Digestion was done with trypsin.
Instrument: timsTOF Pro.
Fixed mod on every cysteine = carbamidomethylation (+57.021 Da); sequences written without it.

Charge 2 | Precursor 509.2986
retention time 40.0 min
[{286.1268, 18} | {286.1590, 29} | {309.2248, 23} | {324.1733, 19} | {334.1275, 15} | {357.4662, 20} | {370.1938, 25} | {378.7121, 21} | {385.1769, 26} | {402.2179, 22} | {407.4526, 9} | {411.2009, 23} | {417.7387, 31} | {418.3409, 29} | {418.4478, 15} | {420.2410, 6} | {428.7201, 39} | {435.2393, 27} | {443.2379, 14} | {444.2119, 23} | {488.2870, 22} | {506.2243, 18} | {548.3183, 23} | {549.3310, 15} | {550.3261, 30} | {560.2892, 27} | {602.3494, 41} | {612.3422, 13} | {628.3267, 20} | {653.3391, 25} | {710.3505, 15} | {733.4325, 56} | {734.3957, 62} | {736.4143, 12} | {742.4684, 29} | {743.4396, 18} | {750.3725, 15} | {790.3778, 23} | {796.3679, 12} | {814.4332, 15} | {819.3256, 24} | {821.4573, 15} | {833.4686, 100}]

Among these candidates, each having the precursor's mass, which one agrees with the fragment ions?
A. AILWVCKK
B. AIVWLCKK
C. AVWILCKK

(B)
Ion matches (b and y): 2 for A, 4 for B and 2 for C.

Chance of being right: 99%
Annotated peaks: 435.24 y3; 548.32 y4; 734.40 y5; 833.47 y6